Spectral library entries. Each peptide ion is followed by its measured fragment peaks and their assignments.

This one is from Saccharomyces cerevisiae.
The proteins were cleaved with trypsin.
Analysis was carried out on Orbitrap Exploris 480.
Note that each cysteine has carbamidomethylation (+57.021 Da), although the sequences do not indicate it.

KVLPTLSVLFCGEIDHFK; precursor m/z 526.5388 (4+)
m=117.271;h=110  m=120.081;h=1000 [imm(F)]
m=129.103;h=257 [y1-H2O]  m=130.497;h=117
m=133.043;h=198 [imm(C(cam))]  m=147.112;h=143 [y1]
m=159.113;h=594 [int. SV-CO]  m=165.103;h=261
m=179.220;h=97  m=185.164;h=155
m=187.109;h=347 [int. SV]  m=199.108;h=190 [int. PT]
m=233.165;h=436 [int. LF-CO]  m=261.161;h=111 [int. LF]
m=294.182;h=390 [y2]  m=300.192;h=195 [int. LSV]
m=302.338;h=442  m=302.382;h=281
m=308.110;h=204  m=341.256;h=302 [b3]
m=411.991;h=117  m=423.293;h=137
m=431.243;h=264 [y3]  m=494.722;h=131 [y8-NH3++]
m=503.228;h=265 [y8++]  m=521.347;h=542 [b5-H2O]
m=539.356;h=371 [b5]  m=546.272;h=241 [y4]
m=576.765;h=220 [y9++]  m=652.445;h=224 [b6]
m=659.353;h=276 [y5]  m=721.462;h=184 [b7-H2O]
m=739.466;h=190 [b7]  m=745.329;h=123
m=838.540;h=188 [b8]  m=845.415;h=680 [y7]
m=1005.453;h=640 [y8]  m=1152.528;h=210 [y9]
m=1997.007;h=141
Est. probability: 99%

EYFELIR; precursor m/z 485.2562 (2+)
m=101.072;h=45  m=102.056;h=37 [a1]
m=110.072;h=37  m=120.081;h=1000 [imm(F)]
m=129.103;h=147  m=130.087;h=49
m=136.076;h=323 [imm(Y)]  m=147.113;h=82
m=175.119;h=227 [y1]  m=177.102;h=40
m=183.150;h=35  m=193.098;h=106
m=199.181;h=36  m=202.086;h=37
m=212.384;h=124  m=220.097;h=42
m=233.165;h=34  m=246.183;h=52
m=247.108;h=312  m=249.124;h=69 [int. FE-CO]
m=253.086;h=23  m=258.365;h=23
m=265.118;h=258 [a2]  m=271.176;h=62 [y2-NH3]
m=277.118;h=133 [int. FE]  m=288.204;h=153 [y2]
m=302.352;h=79  m=320.125;h=43
m=336.128;h=26  m=339.205;h=38 [y5++]
m=347.807;h=25  m=390.203;h=36 [int. FEL]
m=394.177;h=26  m=401.288;h=317 [y3]
m=440.719;h=24  m=512.320;h=71 [y4-H2O]
m=530.329;h=415 [y4]  m=677.399;h=527 [y5]
m=682.414;h=35  m=775.427;h=29
m=824.148;h=28
Est. probability: 99%